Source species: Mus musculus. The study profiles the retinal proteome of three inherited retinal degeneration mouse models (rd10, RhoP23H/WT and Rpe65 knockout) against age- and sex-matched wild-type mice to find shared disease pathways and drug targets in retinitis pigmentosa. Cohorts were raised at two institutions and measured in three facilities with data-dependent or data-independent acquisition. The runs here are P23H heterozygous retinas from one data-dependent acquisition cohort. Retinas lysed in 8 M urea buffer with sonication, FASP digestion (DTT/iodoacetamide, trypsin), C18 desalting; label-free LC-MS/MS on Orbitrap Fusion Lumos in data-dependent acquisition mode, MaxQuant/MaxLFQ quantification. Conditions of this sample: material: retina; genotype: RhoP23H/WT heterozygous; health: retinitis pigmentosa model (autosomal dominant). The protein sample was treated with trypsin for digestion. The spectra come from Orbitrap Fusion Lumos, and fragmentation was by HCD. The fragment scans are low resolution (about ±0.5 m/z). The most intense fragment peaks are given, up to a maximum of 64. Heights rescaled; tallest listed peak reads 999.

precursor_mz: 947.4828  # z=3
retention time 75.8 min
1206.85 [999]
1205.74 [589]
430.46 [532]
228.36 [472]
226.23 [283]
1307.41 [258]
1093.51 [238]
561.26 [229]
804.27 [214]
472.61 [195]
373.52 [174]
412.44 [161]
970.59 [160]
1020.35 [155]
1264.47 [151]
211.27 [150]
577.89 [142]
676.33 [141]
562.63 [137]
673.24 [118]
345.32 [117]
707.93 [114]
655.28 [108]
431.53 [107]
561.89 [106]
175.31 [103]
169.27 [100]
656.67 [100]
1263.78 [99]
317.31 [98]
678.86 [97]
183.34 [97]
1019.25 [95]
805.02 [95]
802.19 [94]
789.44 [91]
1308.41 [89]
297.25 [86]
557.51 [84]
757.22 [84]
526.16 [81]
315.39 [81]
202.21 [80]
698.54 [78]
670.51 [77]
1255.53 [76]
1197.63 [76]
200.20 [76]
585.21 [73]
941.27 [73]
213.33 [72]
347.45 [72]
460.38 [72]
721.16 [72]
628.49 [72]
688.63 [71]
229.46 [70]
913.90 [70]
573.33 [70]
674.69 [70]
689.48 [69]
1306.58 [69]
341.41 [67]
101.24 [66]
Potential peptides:
1. LNSDPQFVLAQN(+0.98)VGTTHDLLDIC(+57.02)LR 60%
2. LNSDPQFVLAQ(+0.98)NVGTTHDLLDIC(+57.02)LR 25%
3. something else 15%
From protein: Bleomycin hydrolase (Blmh, Q8R016) | Protein positions: 18-42 | Protein's organism: Mus musculus | Measured neutral mass: 2839.427 Da
Identified fragments (first sequence):
1206.85 [999] [?]
1205.74 [589] [y21^2]
430.46 [532] [?]
228.36 [472] [?]
226.23 [283] [?]
1307.41 [258] [y23^2]
1093.51 [238] [y19^2]
561.26 [229] [y4]
804.27 [214] [?]
472.61 [195] [?]
373.52 [174] [?]
412.44 [161] [?]
970.59 [160] [y17^2]
1020.35 [155] [y18^2]
1264.47 [151] [?]
211.27 [150] [?]
577.89 [142] [y9^2]
676.33 [141] [y5]
562.63 [137] [?]
673.24 [118] [?]
345.32 [117] [?]
707.93 [114] [?]
655.28 [108] [b6]
431.53 [107] [?]
561.89 [106] [?]
175.31 [103] [?]
169.27 [100] [?]
656.67 [100] [?]
1263.78 [99] [y22^2]
317.31 [98] [?]
678.86 [97] [y11^2]
183.34 [97] [?]
1019.25 [95] [?]
805.02 [95] [?]
802.19 [94] [?]
789.44 [91] [y6]
1308.41 [89] [?]
297.25 [86] [?]
557.51 [84] [?]
757.22 [84] [y13^2]
526.16 [81] [?]
315.39 [81] [?]
202.21 [80] [?]
698.54 [78] [y12-H2O^2]
670.51 [77] [?]
1255.53 [76] [y10]
1197.63 [76] [?]
200.20 [76] [a2]
585.21 [73] [?]
941.27 [73] [?]
213.33 [72] [?]
347.45 [72] [?]
460.38 [72] [?]
721.16 [72] [?]
628.49 [72] [y10^2]
688.63 [71] [?]
229.46 [70] [?]
913.90 [70] [y16^2]
573.33 [70] [?]
674.69 [70] [?]
689.48 [69] [?]
1306.58 [69] [?]
341.41 [67] [?]
101.24 [66] [?]